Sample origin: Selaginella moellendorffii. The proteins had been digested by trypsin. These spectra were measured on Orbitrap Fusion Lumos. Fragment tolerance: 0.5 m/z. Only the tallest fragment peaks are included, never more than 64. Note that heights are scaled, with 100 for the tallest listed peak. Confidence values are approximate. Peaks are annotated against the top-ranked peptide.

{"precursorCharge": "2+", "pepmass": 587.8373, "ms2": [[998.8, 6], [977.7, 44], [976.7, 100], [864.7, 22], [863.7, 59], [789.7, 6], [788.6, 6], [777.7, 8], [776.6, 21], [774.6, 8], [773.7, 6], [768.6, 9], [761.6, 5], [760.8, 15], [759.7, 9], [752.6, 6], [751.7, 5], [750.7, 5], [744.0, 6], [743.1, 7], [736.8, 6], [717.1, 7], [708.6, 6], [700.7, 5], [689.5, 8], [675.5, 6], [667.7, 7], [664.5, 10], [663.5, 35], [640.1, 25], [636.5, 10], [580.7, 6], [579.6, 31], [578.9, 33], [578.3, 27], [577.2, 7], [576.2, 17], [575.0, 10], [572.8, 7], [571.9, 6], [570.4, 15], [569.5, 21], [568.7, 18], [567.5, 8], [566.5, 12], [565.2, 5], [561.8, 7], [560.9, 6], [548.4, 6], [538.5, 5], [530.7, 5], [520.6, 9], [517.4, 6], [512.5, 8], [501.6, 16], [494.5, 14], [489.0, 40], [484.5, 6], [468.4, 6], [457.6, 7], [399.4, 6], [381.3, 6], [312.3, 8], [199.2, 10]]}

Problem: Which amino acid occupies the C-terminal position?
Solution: Lysine, written K.

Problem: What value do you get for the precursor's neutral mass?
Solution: 1173.660 Da; that is (m/z − 1.00728) times 2.

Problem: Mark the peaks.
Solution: 199.2 -> b_2, 312.3 -> b_3, 381.3 -> b_4-18, 399.4 -> b_4, 484.5 -> a_5, 489.0 -> y_9^2+, 494.5 -> b_5-18, 512.5 -> b_5, 538.5 -> y_10^2+, 548.4 -> y_5, 578.9 -> p-18^2+, 663.5 -> y_6, 664.5 -> y_6 13C, 776.6 -> y_7, 777.7 -> y_7 13C, 863.7 -> y_8, 864.7 -> y_8 13C, 976.7 -> y_9, 977.7 -> y_9 13C

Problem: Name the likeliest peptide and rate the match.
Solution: VVLSIDNSLSK
Chance of being right: 99%